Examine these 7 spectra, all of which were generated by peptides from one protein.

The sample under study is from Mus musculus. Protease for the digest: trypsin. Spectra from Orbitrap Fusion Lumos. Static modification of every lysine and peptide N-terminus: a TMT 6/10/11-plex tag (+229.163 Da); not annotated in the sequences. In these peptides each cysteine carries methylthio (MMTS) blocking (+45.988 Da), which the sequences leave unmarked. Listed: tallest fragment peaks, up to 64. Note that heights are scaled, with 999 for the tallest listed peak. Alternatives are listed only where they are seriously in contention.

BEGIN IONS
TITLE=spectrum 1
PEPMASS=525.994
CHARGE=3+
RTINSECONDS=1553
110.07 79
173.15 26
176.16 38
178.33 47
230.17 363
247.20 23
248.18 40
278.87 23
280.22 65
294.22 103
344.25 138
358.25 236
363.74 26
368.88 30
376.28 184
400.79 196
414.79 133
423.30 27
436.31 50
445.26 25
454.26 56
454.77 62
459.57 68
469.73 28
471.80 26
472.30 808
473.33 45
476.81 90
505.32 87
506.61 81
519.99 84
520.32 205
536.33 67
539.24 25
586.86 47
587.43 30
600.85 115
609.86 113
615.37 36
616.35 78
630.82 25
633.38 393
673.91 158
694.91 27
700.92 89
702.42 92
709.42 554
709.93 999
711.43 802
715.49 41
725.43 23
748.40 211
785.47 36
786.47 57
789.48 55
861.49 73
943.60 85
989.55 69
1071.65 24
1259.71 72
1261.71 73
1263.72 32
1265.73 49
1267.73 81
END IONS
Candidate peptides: {"KQIDQEK": "99%"}
Matched peaks: y1 at 376.28 | y2 at 505.32 | y3 at 633.38 | y4 at 748.40 | y5 at 861.49 | y6 at 989.55 | b1 at 587.43 | b1++ at 294.22 | b2 at 715.49 | b2++ at 358.25 | b3++ at 414.79 | b4 at 943.60 | b4++ at 472.30 | b5 at 1071.65 | b5++ at 536.33 | b6++ at 600.85 | y3-H2O at 615.37 | y3-NH3 at 616.35 | precursor-H2O+++ at 519.99 | precursor-NH3+++ at 520.32 | intact tag at 230.17

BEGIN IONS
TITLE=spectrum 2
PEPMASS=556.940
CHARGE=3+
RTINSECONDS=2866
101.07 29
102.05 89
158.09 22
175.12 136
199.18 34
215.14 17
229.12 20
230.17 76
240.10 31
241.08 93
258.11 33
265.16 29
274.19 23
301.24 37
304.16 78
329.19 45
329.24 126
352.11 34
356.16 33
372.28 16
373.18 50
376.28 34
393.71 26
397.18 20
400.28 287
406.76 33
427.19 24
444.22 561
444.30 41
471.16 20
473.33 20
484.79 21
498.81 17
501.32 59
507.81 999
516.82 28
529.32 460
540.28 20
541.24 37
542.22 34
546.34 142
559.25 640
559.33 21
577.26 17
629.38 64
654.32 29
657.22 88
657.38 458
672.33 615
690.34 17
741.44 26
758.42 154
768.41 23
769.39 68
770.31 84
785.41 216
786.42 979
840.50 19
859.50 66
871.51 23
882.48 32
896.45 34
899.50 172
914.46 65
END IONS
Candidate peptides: {"VAEQELLDAS[Phospho]ER": "99%"}
Matched peaks: y1 at 175.12 | y2 at 304.16 | y3 at 471.16 | y5 at 657.22 | y6 at 770.31 | b1 at 329.24 | b2 at 400.28 | b3 at 529.32 | b4 at 657.38 | b5 at 786.42 | b6 at 899.50 | y1-NH3 at 158.09 | y3-H3PO4 at 373.18 | y4-H3PO4 at 444.22 | y5-H3PO4 at 559.25 | y6-H3PO4 at 672.33 | y7-H3PO4 at 785.41 | y8-H3PO4 at 914.46 | b5-H2O at 768.41 | b5-NH3 at 769.39 | b6-NH3 at 882.48 | a1 at 301.24 | a2 at 372.28 | a3 at 501.32 | a4 at 629.38 | a5 at 758.42 | a6 at 871.51 | int(LD) at 229.12 | int(EQ-H2O) at 240.10 | int(EQ) at 258.11 | immonium Q at 101.07 | immonium E at 102.05 | intact tag at 230.17

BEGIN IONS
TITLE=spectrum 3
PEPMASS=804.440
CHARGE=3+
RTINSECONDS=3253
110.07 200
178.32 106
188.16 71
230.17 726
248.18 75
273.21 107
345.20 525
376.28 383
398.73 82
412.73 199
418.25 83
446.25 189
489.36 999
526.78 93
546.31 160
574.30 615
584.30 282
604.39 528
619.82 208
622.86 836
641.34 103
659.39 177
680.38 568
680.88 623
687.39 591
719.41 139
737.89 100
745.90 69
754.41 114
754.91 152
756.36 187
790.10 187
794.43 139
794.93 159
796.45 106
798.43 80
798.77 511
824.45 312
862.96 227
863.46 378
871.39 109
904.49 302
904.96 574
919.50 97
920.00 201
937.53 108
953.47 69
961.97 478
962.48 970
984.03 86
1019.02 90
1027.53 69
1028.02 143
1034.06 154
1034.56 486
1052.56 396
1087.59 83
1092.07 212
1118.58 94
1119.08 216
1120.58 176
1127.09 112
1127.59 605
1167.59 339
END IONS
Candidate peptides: {"DTQLHLDDALRGQDDLK": "99%"}
Matched peaks: y1 at 376.28 | y2 at 489.36 | y3 at 604.39 | y4 at 719.41 | y6 at 904.49 | y9++ at 622.86 | y10++ at 680.38 | y11++ at 737.89 | y12++ at 794.43 | y13++ at 862.96 | y14++ at 919.50 | y16++ at 1034.06 | b1 at 345.20 | b2 at 446.25 | b3 at 574.30 | b4 at 687.39 | b5 at 824.45 | b5++ at 412.73 | b6 at 937.53 | b7 at 1052.56 | b7++ at 526.78 | b8 at 1167.59 | b8++ at 584.30 | b9++ at 619.82 | b11++ at 754.41 | b15++ at 961.97 | b7-H2O at 1034.56 | b11-NH3++ at 745.90 | b15-NH3++ at 953.47 | a2 at 418.25 | a3 at 546.31 | a4 at 659.39 | a5 at 796.45 | precursor-H2O+++ at 798.43 | precursor-NH3+++ at 798.77 | immonium H at 110.07 | intact tag at 230.17 | y10++ iso1 at 680.88 | b11++ iso1 at 754.91 | y12++ iso1 at 794.93 | y13++ iso1 at 863.46 | y14++ iso1 at 920.00 | b15++ iso1 at 962.48

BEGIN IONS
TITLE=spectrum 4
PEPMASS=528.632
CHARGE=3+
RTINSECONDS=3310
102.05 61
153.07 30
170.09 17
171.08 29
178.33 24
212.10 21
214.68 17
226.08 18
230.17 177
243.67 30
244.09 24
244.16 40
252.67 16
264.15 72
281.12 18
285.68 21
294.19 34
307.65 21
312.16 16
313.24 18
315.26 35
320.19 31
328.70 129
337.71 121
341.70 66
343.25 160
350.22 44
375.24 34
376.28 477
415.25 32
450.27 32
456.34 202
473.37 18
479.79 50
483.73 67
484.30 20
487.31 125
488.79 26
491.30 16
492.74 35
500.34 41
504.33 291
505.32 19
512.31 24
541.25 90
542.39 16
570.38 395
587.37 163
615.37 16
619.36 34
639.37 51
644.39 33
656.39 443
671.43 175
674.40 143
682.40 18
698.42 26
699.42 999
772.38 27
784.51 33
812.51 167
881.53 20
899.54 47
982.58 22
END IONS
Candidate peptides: {"LINELST[Phospho]QK": "99%"}
Matched peaks: y1 at 376.28 | y2 at 504.33 | y2++ at 252.67 | y4 at 772.38 | b1 at 343.25 | b2 at 456.34 | b3 at 570.38 | b4 at 699.42 | b5 at 812.51 | b6 at 899.54 | y2-NH3 at 487.31 | y2-NH3++ at 244.16 | y3-H3PO4 at 587.37 | y3-H3PO4++ at 294.19 | y4-H3PO4 at 674.40 | y4-H3PO4++ at 337.71 | b4-NH3 at 682.40 | b6-H2O at 881.53 | b7-H3PO4 at 982.58 | a1 at 315.26 | a3 at 542.39 | a4 at 671.43 | a5 at 784.51 | int(NE-H2O) at 226.08 | int(NE) at 244.09 | immonium E at 102.05 | intact tag at 230.17

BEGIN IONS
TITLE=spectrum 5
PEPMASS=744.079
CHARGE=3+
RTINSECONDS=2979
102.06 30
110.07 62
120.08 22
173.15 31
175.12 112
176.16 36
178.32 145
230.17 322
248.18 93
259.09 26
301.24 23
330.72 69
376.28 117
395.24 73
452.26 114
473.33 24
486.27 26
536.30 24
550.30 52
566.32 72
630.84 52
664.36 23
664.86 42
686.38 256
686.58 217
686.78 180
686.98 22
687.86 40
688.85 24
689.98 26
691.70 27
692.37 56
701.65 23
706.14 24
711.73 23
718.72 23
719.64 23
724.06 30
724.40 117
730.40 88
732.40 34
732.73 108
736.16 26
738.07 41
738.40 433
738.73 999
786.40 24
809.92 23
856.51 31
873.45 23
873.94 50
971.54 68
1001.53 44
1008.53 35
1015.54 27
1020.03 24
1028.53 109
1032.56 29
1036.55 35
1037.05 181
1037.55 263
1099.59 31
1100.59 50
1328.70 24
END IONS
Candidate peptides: {"VRELENEVENEQKR": "99%"}
Matched peaks: y1 at 175.12 | y3++ at 330.72 | y4++ at 395.24 | y5++ at 452.26 | y6 at 1032.56 | y7++ at 566.32 | y8++ at 630.84 | y9++ at 687.86 | y12++ at 873.45 | b5 at 856.51 | b7 at 1099.59 | b7++ at 550.30 | b9++ at 664.36 | y6-NH3 at 1015.54 | a1 at 301.24 | precursor-NH3+++ at 738.40 | immonium E at 102.06 | intact tag at 230.17 | precursor-NH3+++ iso1 at 738.73

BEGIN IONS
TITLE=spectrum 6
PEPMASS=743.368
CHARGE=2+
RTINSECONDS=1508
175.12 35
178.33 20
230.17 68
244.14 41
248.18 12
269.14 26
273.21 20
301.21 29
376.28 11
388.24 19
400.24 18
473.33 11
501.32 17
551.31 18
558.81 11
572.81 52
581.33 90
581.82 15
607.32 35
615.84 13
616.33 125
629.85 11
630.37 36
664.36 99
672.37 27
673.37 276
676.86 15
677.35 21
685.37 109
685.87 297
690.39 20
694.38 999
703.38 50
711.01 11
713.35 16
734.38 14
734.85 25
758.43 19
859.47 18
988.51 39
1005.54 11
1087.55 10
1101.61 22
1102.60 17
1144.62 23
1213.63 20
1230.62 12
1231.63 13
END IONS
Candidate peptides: {"ASLEQTERS[Phospho]R": "99%"}
Matched peaks: y1 at 175.12 | b1 at 301.21 | b2 at 388.24 | b3 at 501.32 | b4 at 630.37 | b5 at 758.43 | b6 at 859.47 | b7 at 988.51 | b8 at 1144.62 | b8++ at 572.81 | y2-H3PO4 at 244.14 | y3-H3PO4 at 400.24 | y9-H3PO4 at 1087.55 | b9-H3PO4 at 1213.63 | b9-H3PO4++ at 607.32 | a1 at 273.21 | a3 at 473.33 | precursor-H3PO4++ at 694.38 | precursor-NH3++ at 734.85 | intact tag at 230.17

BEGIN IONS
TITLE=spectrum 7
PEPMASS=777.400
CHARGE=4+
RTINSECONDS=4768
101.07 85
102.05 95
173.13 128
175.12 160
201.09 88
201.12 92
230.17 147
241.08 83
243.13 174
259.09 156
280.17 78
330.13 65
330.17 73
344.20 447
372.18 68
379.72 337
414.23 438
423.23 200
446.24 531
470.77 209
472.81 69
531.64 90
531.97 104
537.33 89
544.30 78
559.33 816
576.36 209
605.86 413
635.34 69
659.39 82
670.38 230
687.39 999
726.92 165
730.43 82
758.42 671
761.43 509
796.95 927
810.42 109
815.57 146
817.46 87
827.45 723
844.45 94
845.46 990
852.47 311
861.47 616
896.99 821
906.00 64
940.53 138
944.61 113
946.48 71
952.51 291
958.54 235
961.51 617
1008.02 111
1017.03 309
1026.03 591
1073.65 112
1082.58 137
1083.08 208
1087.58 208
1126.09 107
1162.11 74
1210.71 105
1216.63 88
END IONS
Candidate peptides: {"SELQASLEEAEAS[Phospho]LEHEEGKILR": "99%"}
Matched peaks: y1 at 175.12 | y5 at 815.57 | y6 at 944.61 | y6++ at 472.81 | y7 at 1073.65 | y7++ at 537.33 | y8 at 1210.71 | y8++ at 605.86 | y9++ at 670.38 | y10++ at 726.92 | y11++ at 810.42 | b2 at 446.24 | b3 at 559.33 | b4 at 687.39 | b5 at 758.42 | b6 at 845.46 | b7 at 958.54 | b8 at 1087.58 | b9 at 1216.63 | y11-H3PO4++ at 761.43 | y12-H3PO4++ at 796.95 | y13-H3PO4++ at 861.47 | y14-H3PO4++ at 896.99 | y15-H3PO4++ at 961.51 | y16-H3PO4++ at 1026.03 | y17-H3PO4++ at 1082.58 | y18-H3PO4++ at 1126.09 | b6-H2O at 827.45 | b7-H2O at 940.53 | a4 at 659.39 | a5 at 730.43 | a6 at 817.46 | int(SL-CO) at 173.13 | int(EA) at 201.09 | int(SL) at 201.12 | int(EE-H2O) at 241.08 | int(EL) at 243.13 | int(EE) at 259.09 | int(EEA) at 330.13 | int(SLE) at 330.17 | int(LEE) at 372.18 | immonium Q at 101.07 | immonium E at 102.05 | intact tag at 230.17 | y17-H3PO4++ iso1 at 1083.08

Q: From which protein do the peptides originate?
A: Myosin-4 (Myh4, Q5SX39).